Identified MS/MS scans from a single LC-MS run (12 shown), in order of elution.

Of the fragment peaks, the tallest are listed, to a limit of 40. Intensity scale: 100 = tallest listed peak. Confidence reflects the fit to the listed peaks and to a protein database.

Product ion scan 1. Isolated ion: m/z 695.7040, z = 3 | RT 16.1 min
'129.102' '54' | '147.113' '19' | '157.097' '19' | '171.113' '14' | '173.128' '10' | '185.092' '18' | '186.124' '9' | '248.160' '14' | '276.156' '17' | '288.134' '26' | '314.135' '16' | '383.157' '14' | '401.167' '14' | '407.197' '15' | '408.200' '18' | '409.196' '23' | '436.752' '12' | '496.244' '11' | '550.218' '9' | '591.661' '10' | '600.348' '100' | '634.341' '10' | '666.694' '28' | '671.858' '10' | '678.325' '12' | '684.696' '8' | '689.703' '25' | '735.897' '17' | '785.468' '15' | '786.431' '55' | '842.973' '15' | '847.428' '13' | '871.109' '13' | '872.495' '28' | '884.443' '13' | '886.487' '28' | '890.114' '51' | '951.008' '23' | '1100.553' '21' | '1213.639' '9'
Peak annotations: {"600.348": "y5", "785.468": "y7", "872.495": "y8", "436.752": "y8 2+", "671.858": "y13 2+", "786.431": "y15 2+", "842.973": "y16 2+", "886.487": "y17 2+", "951.008": "y18 2+", "634.341": "y18 3+", "666.694": "y19 3+", "185.092": "b2", "314.135": "b3", "401.167": "b4", "383.157": "b4-H2O", "496.244": "b5-H2O", "157.097": "a2", "689.703": "parent-H2O 3+", "171.113": "internal GL", "186.124": "internal GK"}
Peptide call: SPESITKENGGLSGKPLTNR
Estimated confidence: strong, 90%
PTMs: none; Precursor mass error: +1.9 ppm; From protein: Dihydroorotate dehydrogenase (quinone) (pyrD, F0RFZ9)

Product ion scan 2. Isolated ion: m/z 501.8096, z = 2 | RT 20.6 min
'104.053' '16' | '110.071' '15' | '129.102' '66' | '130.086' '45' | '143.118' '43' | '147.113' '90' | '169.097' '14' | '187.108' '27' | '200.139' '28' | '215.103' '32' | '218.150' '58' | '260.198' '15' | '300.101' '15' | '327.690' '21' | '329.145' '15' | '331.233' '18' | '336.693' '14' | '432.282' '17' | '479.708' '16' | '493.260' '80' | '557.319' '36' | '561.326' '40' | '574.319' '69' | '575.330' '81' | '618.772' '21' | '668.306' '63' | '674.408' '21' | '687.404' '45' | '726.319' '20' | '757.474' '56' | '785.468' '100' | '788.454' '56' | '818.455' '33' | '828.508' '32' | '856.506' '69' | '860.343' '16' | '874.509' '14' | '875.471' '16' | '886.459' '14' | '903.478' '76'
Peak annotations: {"147.113": "y1", "218.150": "y2", "331.233": "y3", "575.330": "b5", "336.693": "b6 2+", "785.468": "b7", "856.506": "b8", "129.102": "y1-H2O", "130.086": "y1-NH3", "200.139": "y2-H2O", "828.508": "y8-H2O", "557.319": "b5-H2O", "327.690": "b6-H2O 2+", "757.474": "a7"}
Peptide call: RIFASPLAK
Estimated confidence: very strong, 99%
PTMs: none; Precursor mass error: +2.4 ppm; From protein: Dihydrolipoamide acetyltransferase component of pyruvate dehydrogenase complex (Celly_2072, F0REB8)
Further peaks fit a co-eluting peptide: VDNIETLAK, charge 2, m/z 501.78; its peaks: b2 215.103, b3 329.145, y4 432.282, y5 561.326, y6 674.408, y7 788.454, y8 903.478

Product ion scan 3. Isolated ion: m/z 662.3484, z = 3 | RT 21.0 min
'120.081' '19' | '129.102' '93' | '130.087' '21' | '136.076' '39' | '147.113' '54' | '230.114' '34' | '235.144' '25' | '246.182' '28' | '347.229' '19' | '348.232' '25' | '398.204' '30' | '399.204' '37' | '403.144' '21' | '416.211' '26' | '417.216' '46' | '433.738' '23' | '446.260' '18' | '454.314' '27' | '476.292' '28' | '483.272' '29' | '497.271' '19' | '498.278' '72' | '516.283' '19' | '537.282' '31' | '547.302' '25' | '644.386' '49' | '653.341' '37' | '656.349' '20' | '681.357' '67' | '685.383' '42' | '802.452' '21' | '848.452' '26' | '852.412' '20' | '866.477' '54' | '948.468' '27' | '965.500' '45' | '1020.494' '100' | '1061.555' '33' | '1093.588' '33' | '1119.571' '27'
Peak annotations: {"147.113": "y1", "681.357": "y7", "866.477": "y9", "433.738": "y9 2+", "483.272": "y10 2+", "454.314": "b4", "685.383": "b6", "848.452": "b7", "1020.494": "b9", "1119.571": "b10", "129.102": "y1-H2O", "130.087": "y1-NH3", "120.081": "b2-NH3 2+", "416.211": "b7-NH3 2+", "656.349": "parent-H2O 3+", "230.114": "internal GTA", "136.076": "immonium Y"}
Peptide call: RVVVC[+71.0371]GYGDVGKGTAASFK
Estimated confidence: strong, 90%
From protein: Adenosylhomocysteinase (ahcY, F0RE81)

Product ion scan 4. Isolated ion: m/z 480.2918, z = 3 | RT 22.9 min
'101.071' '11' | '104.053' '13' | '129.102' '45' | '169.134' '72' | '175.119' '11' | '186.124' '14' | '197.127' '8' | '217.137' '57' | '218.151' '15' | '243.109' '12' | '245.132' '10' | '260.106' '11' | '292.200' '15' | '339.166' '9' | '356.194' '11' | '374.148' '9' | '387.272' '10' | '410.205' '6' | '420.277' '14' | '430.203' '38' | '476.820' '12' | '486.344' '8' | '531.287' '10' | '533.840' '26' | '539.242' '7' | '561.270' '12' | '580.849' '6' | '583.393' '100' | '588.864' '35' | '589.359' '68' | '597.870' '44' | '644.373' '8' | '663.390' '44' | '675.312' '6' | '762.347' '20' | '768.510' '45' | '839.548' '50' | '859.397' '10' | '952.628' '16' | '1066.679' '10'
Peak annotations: {"175.119": "y1", "387.272": "y3", "486.344": "y4", "583.393": "y5", "292.200": "y5 2+", "768.510": "y7", "839.548": "y8", "420.277": "y8 2+", "952.628": "y9", "476.820": "y9 2+", "1066.679": "y10", "533.840": "y10 2+", "597.870": "y11 2+", "663.390": "y12 2+", "245.132": "b2", "589.359": "y11-NH3 2+", "217.137": "a2", "169.134": "internal PV-CO", "186.124": "internal GK", "197.127": "internal PV", "243.109": "internal QN", "260.106": "internal MQ", "356.194": "internal QNL", "374.148": "internal MQN", "101.071": "immonium Q", "104.053": "immonium M"}
Peptide call: LMQNLAGKPVIVR
Estimated confidence: very strong, 99%
PTMs: none; Precursor mass error: +3.2 ppm; From protein: 3-deoxy-manno-octulosonate cytidylyltransferase (kdsB, F0RIQ1)

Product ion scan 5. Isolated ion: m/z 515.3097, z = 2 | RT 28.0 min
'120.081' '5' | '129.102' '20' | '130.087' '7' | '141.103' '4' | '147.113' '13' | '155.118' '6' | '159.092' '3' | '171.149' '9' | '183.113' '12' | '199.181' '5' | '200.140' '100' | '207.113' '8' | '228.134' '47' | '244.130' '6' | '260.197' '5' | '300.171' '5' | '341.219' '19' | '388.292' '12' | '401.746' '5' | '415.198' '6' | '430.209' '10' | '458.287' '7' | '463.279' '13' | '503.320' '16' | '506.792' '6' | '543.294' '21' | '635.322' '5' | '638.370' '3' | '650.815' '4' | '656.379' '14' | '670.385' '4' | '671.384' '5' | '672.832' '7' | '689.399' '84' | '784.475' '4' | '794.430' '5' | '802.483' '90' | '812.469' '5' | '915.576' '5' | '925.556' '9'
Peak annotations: {"147.113": "y1", "260.197": "y2", "388.292": "y3", "503.320": "y4", "689.399": "y5", "802.483": "y6", "401.746": "y6 2+", "915.576": "y7", "458.287": "y7 2+", "228.134": "b2", "341.219": "b3", "129.102": "y1-H2O", "130.087": "y1-NH3", "671.384": "y5-H2O", "784.475": "y6-H2O", "200.140": "a2", "506.792": "parent-NH3 2+", "244.130": "internal DK", "300.171": "internal IW", "415.198": "internal IWD", "430.209": "internal WDK", "543.294": "internal IWDK", "159.092": "immonium W"}
Peptide call: NLIWDKIK
Estimated confidence: very strong, 99%
PTMs: none; Precursor mass error: +2.9 ppm; From protein: Peptidoglycan-binding lysin domain protein (Celly_0179, F0RGI9)

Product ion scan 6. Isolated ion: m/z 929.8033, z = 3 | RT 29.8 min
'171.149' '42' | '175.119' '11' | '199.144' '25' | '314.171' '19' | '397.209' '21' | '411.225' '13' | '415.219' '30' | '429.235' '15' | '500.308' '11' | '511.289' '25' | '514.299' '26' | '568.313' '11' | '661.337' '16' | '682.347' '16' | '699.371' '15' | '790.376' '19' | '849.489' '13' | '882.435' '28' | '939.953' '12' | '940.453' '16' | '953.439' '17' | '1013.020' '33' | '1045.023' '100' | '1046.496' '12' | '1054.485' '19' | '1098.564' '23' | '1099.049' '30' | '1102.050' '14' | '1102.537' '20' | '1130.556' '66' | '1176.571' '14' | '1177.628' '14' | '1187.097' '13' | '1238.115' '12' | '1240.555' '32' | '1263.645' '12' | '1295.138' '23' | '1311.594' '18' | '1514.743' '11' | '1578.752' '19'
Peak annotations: {"175.119": "y1", "514.299": "y4", "661.337": "y5", "790.376": "y6", "953.439": "y7", "1054.485": "y8", "1240.555": "y10", "1311.594": "y11", "1578.752": "y14", "882.435": "y16 2+", "939.953": "y17 2+", "1045.023": "y19 2+", "1102.050": "y20 2+", "1130.556": "y21 2+", "1187.097": "y22 2+", "1295.138": "y24 2+", "199.144": "b2", "314.171": "b3", "415.219": "b4", "699.371": "b7", "1013.020": "y19-CH4SO 2+", "397.209": "b4-H2O", "682.347": "b7-NH3", "171.149": "a2", "429.235": "internal VDTL", "511.289": "internal PIDGK", "568.313": "internal PIDGKG", "940.453": "y17 2+ isotope"}
Peptide call: VVDTLGNPIDGKGPIAGETYEM[Oxidation]PLER
Estimated confidence: very strong, 99%
PTMs: oxidation on M22; Precursor mass error: +3.0 ppm; From protein: ATP synthase subunit alpha (atpA, F0RHV5)

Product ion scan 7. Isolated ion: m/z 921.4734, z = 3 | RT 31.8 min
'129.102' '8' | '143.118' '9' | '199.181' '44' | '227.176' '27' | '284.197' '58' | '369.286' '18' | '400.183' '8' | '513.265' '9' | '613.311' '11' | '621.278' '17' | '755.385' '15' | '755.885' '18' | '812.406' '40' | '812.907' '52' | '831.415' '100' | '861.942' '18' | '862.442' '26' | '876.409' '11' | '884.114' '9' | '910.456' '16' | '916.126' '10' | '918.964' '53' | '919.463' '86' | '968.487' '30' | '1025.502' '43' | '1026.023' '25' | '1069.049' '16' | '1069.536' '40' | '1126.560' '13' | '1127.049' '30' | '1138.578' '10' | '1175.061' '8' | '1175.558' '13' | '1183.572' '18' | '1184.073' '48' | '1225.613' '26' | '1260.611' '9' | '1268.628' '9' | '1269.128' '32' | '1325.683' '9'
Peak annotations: {"621.278": "y6", "831.415": "y8", "1025.502": "y10", "1138.578": "y11", "1225.613": "y12", "613.311": "y12 2+", "755.385": "y16 2+", "812.406": "y17 2+", "861.942": "y18 2+", "918.964": "y19 2+", "1126.560": "y23 2+", "1183.572": "y24 2+", "1268.628": "y26 2+", "227.176": "b2", "284.197": "b3", "910.456": "y19-NH3 2+", "1175.061": "y24-NH3 2+", "199.181": "a2", "400.183": "internal GLND", "755.885": "y16 2+ isotope", "812.907": "y17 2+ isotope", "862.442": "y18 2+ isotope", "919.463": "y19 2+ isotope", "1175.558": "y24-NH3 2+ isotope", "1184.073": "y24 2+ isotope"}
Peptide call: ILGLNDSNVNVNGGAVSLGHPLGC[+71.0371]SGAR
Estimated confidence: strong, 90%
From protein: acetyl-CoA C-acetyltransferase (Celly_2417, F0RHG8)

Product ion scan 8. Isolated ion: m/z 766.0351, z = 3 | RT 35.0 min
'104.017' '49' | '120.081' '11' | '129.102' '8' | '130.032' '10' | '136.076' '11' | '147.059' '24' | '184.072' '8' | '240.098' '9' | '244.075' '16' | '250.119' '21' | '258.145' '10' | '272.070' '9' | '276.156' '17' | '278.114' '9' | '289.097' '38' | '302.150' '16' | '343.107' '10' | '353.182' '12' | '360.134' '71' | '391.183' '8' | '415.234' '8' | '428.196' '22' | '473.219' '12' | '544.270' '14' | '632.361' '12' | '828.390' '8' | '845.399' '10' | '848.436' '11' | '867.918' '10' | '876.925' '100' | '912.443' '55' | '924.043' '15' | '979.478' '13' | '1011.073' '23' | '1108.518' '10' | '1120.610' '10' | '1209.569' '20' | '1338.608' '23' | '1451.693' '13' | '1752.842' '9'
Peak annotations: {"276.156": "y2", "391.183": "y3", "632.361": "y5", "848.436": "y7", "979.478": "y8", "1108.518": "y9", "1209.569": "y10", "1338.608": "y11", "1451.693": "y12", "828.390": "y14 2+", "1752.842": "y15", "876.925": "y15 2+", "912.443": "y16 2+", "289.097": "b2", "360.134": "b3", "473.219": "b4", "845.399": "b8", "129.102": "y1-H2O", "258.145": "y2-H2O", "867.918": "y15-H2O 2+", "272.070": "b2-NH3", "343.107": "b3-NH3", "147.059": "a1", "302.150": "internal PGF", "415.234": "internal PGFI", "120.081": "immonium F"}
Peptide call: C[+71.0371]NAIAPGFIETEMTDKLDEK
Estimated confidence: strong, 90%
From protein: 3-oxoacyl-[acyl-carrier-protein] reductase (Celly_2962, F0RCP7)

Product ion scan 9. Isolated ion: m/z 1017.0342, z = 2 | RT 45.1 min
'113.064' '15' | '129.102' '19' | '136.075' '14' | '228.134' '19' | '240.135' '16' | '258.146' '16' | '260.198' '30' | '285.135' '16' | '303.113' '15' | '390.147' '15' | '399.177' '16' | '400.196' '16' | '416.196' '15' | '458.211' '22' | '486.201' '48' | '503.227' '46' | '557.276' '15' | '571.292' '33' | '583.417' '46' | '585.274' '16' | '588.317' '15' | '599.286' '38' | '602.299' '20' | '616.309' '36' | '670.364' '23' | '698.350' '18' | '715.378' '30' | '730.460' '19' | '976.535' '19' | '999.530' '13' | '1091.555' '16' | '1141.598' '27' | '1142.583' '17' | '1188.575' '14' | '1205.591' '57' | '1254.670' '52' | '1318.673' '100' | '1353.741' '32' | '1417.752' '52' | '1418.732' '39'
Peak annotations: {"260.198": "y2", "583.417": "y5", "730.460": "y6", "976.535": "y8", "1091.555": "y9", "1205.591": "y10", "1318.673": "y11", "1417.752": "y12", "258.146": "b3", "503.227": "b5", "616.309": "b6", "715.378": "b7", "1188.575": "b11", "129.102": "y1-H2O", "1141.598": "y10-CH4SO", "1254.670": "y11-CH4SO", "1353.741": "y12-CH4SO", "240.135": "b3-H2O", "486.201": "b5-NH3", "599.286": "b6-NH3", "698.350": "b7-NH3", "588.317": "a6", "228.134": "internal NL", "303.113": "internal GMN", "390.147": "internal SGMN", "416.196": "internal GMNL"}
Peptide call: LSGMNLVINDMDM[Oxidation]PLIIK
Estimated confidence: strong, 85%
Competing matches: LSGMNLVINDM[Oxidation]DMPLIIK (very weak, 10%)
PTMs: oxidation on M13; Precursor mass error: +6.5 ppm; From protein: starch synthase (Celly_1050, F0RES4)

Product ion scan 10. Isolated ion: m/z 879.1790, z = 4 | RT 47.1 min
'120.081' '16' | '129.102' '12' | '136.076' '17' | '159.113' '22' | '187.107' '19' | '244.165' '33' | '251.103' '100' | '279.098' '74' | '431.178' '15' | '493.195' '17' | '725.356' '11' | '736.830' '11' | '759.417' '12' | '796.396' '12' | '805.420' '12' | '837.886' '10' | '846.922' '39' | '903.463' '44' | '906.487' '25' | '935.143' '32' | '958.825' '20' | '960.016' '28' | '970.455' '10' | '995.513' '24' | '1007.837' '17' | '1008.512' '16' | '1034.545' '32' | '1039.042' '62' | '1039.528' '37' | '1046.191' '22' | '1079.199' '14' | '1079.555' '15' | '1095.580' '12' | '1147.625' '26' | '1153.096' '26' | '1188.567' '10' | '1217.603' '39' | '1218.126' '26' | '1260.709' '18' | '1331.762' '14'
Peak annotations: {"244.165": "y2", "759.417": "y7", "906.487": "y8", "1034.545": "y9", "1147.625": "y10", "1260.709": "y11", "1331.762": "y12", "1039.042": "y19 2+", "1218.126": "y22 2+", "935.143": "y25 3+", "958.825": "y26 3+", "1007.837": "y27 3+", "1046.191": "y28 3+", "1079.199": "y29 3+", "279.098": "b2", "493.195": "b4", "129.102": "y1-H2O", "251.103": "a2", "120.081": "immonium F", "136.076": "immonium Y"}
Peptide call: DYVDFAPDRIAC[+71.0371]QDATAQMALLQFMQAGKPK
Estimated confidence: strong, 90%
From protein: Aconitate hydratase A (Celly_0466, F0R9H9)

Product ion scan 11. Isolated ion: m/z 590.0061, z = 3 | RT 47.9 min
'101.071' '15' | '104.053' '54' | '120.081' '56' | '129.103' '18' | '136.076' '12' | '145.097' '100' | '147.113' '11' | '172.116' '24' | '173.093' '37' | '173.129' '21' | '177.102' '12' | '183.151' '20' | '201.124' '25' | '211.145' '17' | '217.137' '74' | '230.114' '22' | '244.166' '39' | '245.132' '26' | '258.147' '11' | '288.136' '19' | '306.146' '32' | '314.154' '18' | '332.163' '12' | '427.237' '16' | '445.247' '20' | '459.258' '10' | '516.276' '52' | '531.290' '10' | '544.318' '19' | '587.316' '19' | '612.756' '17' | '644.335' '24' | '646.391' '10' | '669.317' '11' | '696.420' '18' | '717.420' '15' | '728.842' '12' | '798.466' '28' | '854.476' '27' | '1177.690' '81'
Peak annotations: {"147.113": "y1", "717.420": "y6", "854.476": "y7", "1177.690": "y10", "696.420": "y12 2+", "798.466": "y14 2+", "173.093": "b2", "230.114": "b3", "129.103": "y1-H2O", "258.147": "y2-NH3", "145.097": "a2", "288.136": "internal GFT-H2O", "306.146": "internal GFT", "459.258": "internal FTLP", "101.071": "immonium Q", "120.081": "immonium F"}
Peptide call: TAGFTLPLLHLLSEQK
Estimated confidence: strong, 90%
PTMs: none; Precursor mass error: +1.9 ppm; From protein: DEAD-box ATP-dependent RNA helicase RhpA (Celly_0063, F0RFF6)

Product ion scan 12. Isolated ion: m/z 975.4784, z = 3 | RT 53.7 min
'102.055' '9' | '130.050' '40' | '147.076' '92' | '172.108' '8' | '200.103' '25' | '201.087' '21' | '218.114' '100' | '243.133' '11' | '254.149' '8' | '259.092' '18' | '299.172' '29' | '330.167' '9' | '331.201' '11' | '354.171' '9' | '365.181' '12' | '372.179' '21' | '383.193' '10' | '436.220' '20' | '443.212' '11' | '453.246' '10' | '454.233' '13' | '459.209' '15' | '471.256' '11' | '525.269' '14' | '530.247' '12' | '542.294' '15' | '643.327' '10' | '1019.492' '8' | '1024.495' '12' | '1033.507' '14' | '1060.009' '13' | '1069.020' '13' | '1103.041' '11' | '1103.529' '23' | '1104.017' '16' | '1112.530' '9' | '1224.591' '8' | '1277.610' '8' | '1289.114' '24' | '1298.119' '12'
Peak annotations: {"147.076": "y1", "218.114": "y2", "331.201": "y3", "200.103": "b2", "299.172": "b3", "471.256": "b5", "542.294": "b6", "130.050": "y1-NH3", "201.087": "y2-NH3", "443.212": "y4-NH3", "383.193": "b4-NH3", "453.246": "b5-H2O", "454.233": "b5-NH3", "525.269": "b6-NH3", "1060.009": "b21-NH3 2+", "1224.591": "b24-NH3 2+", "1289.114": "b25-NH3 2+", "172.108": "a2", "243.133": "internal LE", "259.092": "internal EE", "330.167": "internal SLE", "372.179": "internal LEE", "459.209": "internal SLEE", "102.055": "immonium E"}
Peptide call: QAVTAAGTGC[+71.0371]MAALDAERYLASLEEIAQ
Estimated confidence: strong, 90%
From protein: Thioredoxin reductase (Celly_2496, F0RI32)

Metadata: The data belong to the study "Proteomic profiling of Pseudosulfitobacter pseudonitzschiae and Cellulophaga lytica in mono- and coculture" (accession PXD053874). Species listed for the study: Cellulophaga lytica and Pseudosulfitobacter pseudonitzschiae. The study examines how coculture on agar affects the proteomes of the marine bacteria Pseudosulfitobacter pseudonitzschiae SW and Cellulophaga lytica PlyA2, which interact through microbial hitchhiking. Monocultures of each strain and cocultures were grown on rich marine agar, with four biological replicate plates per condition, and analysed by label-free shotgun proteomics. Sample conditions: material: cells from agar colonies; medium: RMAR agar (1.2% agar). Protein cleavage by trypsin. Acquired on Orbitrap Exploris 480 with HCD.